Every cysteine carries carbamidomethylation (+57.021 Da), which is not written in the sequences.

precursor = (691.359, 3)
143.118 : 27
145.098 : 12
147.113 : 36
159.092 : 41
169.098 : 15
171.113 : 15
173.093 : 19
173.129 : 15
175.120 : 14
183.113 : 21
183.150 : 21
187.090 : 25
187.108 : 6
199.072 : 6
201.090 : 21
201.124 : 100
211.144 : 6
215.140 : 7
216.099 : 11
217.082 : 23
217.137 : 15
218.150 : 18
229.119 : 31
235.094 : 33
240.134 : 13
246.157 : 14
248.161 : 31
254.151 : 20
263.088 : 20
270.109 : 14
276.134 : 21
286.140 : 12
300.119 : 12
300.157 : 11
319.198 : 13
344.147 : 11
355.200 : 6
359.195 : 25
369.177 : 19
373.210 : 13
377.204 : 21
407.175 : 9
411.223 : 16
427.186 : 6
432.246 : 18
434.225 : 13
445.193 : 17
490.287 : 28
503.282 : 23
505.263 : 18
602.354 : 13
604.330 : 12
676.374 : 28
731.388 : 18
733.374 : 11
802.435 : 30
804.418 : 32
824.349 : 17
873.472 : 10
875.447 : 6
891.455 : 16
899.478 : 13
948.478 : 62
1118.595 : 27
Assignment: LSATPIAEVSETAAEVADVAK
Estimated probability: 90%
Modified residues: none
Formula: C89H150N22O34
Calculated mass: 2071.0685 Da
Share of listed intensity explained: 32%
Cleavages seen: 10 of 20
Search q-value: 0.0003
Protein match: AMP-activated protein kinase glycogen-binding domain-containing protein (SMACR_07073, A0A8S8ZLW7)
Residues: 956-976
Assigned peaks:
143.118 : 27 (none)
145.098 : 12 (none)
147.113 : 36 (y1)
159.092 : 41 (none)
169.098 : 15 (none)
171.113 : 15 (none)
173.093 : 19 (none)
173.129 : 15 (a2)
175.120 : 14 (none)
183.113 : 21 (b2-H2O)
183.150 : 21 (none)
187.090 : 25 (none)
187.108 : 6 (none)
199.072 : 6 (none)
201.090 : 21 (none)
201.124 : 100 (b2)
211.144 : 6 (none)
215.140 : 7 (none)
216.099 : 11 (none)
217.082 : 23 (none)
217.137 : 15 (none)
218.150 : 18 (y2)
229.119 : 31 (none)
235.094 : 33 (none)
240.134 : 13 (none)
246.157 : 14 (none)
248.161 : 31 (none)
254.151 : 20 (b3-H2O)
263.088 : 20 (none)
270.109 : 14 (none)
276.134 : 21 (none)
286.140 : 12 (int(VAD))
300.119 : 12 (none)
300.157 : 11 (int(AEV))
319.198 : 13 (none)
344.147 : 11 (none)
355.200 : 6 (b4-H2O)
359.195 : 25 (none)
369.177 : 19 (none)
373.210 : 13 (b4)
377.204 : 21 (none)
407.175 : 9 (none)
411.223 : 16 (int(PIAE))
427.186 : 6 (none)
432.246 : 18 (y4)
434.225 : 13 (none)
445.193 : 17 (int(EVSE))
490.287 : 28 (none)
503.282 : 23 (y5)
505.263 : 18 (none)
602.354 : 13 (y6)
604.330 : 12 (none)
676.374 : 28 (none)
731.388 : 18 (y7)
733.374 : 11 (none)
802.435 : 30 (y8)
804.418 : 32 (none)
824.349 : 17 (none)
873.472 : 10 (y9)
875.447 : 6 (none)
891.455 : 16 (none)
899.478 : 13 (none)
948.478 : 62 (none)
1118.595 : 27 (none)

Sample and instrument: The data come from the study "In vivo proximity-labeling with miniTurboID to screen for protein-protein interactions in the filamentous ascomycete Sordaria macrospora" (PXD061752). The sample derives from Sordaria macrospora. Sample details: material: mycelium, biotin affinity-enriched proteins; medium: Biomalt maize medium. Protease for the digest: trypsin. Note that the instrument was Q Exactive HF. These are deconvoluted peaks, so an ion of higher charge, the precursor included, can appear at its 1+ m/z.